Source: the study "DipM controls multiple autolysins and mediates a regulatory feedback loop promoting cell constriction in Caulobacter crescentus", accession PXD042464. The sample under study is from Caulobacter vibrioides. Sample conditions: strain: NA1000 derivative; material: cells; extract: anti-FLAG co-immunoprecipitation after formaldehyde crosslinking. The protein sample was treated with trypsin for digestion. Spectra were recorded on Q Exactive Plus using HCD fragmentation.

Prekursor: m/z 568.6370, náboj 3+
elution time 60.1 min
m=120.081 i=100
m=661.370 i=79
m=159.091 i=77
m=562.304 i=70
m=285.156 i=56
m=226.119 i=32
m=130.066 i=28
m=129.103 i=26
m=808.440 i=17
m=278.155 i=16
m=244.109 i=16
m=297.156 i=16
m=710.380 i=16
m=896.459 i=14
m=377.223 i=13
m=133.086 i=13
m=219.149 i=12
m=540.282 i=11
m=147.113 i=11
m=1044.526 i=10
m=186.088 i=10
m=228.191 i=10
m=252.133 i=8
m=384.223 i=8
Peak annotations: 147.113: y(1) +K, 278.155: y(2) +M, 377.223: y(3) +V, 562.304: y(5) +GQ, 661.370: y(6) +V, 808.440: y(7) +F, 540.282: b(5), 710.380: b(7) +LG, 896.459: b(8) +W, 129.103: y(1)-H2O, 226.119: b(2)-H2O, 186.088: int GQ, 244.109: int GW, 285.156: int VGQ, 297.156: int PQA, 384.223: int VGQV, 120.081: F immonium, 159.091: W immonium
Interpretation: DKPQALGWFVGQVMK
How sure: 0.99
Chemical formula: C79H122N20O20S | Explained intensity: 88% | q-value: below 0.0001 | Source protein: Aspartyl/glutamyl-tRNA(Asn/Gln) amidotransferase subunit B (gatB, Q9A5L1) | Residues: 462-476 | Protein's organism: Caulobacter vibrioides | Residues the ladder does not order: D1-A5, L6-G7, G11-Q12